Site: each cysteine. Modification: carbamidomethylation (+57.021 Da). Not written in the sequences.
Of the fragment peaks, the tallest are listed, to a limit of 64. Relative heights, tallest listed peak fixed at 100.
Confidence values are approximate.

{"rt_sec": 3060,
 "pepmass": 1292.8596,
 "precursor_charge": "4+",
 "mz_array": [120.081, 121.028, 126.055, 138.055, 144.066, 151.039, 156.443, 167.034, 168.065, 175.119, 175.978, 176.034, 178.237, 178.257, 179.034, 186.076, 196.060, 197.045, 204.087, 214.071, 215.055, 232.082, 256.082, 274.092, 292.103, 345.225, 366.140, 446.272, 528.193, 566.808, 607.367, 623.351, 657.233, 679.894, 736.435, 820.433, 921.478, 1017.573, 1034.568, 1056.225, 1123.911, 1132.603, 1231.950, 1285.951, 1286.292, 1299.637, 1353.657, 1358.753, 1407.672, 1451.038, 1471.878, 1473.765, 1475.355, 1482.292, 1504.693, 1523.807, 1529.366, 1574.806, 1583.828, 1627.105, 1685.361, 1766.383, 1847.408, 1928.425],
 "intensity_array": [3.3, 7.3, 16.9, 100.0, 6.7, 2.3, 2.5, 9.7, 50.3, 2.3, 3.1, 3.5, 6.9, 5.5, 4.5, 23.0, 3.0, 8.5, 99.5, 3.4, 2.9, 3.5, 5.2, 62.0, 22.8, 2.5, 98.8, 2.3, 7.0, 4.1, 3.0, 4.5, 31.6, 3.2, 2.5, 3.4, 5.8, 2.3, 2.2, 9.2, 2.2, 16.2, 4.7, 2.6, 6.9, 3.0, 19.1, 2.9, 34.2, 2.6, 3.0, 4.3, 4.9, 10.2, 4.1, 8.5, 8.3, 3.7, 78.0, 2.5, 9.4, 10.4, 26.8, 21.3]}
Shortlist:
#1 LSLHRPALEDLLLGSEANLTCTLTGLR carrying about 2205 Da of N-glycan of unsettled composition 90%
Observed mass: 5167.409 Da
Ion assignments:
y_1+: 175.119
y_3+: 345.225
y_4+: 446.272
y_7+: 820.433
y_8+: 921.478
y_9+: 1034.568
b_5+: 607.367
b_9+: 1017.573
b_10+: 1132.603
b_10++: 566.808
b_11++: 623.351
b_12++: 679.894
b_13+: 1471.878
b_13++: 736.435
oxonium HexNAc fragment: 138.055
oxonium HexNAc fragment: 144.066
oxonium HexNAc-2H2O: 168.065
oxonium HexNAc-H2O: 186.076
oxonium HexNAc: 204.087
oxonium NeuAc-H2O: 274.092
oxonium NeuAc: 292.103
oxonium HexHexNAc: 366.140
oxonium Hex2HexNAc: 528.193
oxonium HexHexNAcNeuAc: 657.233
Y1+++: 1056.225
Y4+++: 1231.950
Y0++: 1482.292
Y1++: 1583.828

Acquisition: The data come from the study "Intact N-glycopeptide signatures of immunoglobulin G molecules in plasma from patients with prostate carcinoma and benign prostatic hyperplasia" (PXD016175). In terms of species, the sample is from Homo sapiens. Sample conditions: material: blood plasma, purified IgG; clinical group: prostate carcinoma; extract: HILIC N-glycopeptide enrichment. Enzyme used for proteolysis: trypsin. Instrument: Orbitrap Fusion Lumos; fragmentation: HCD.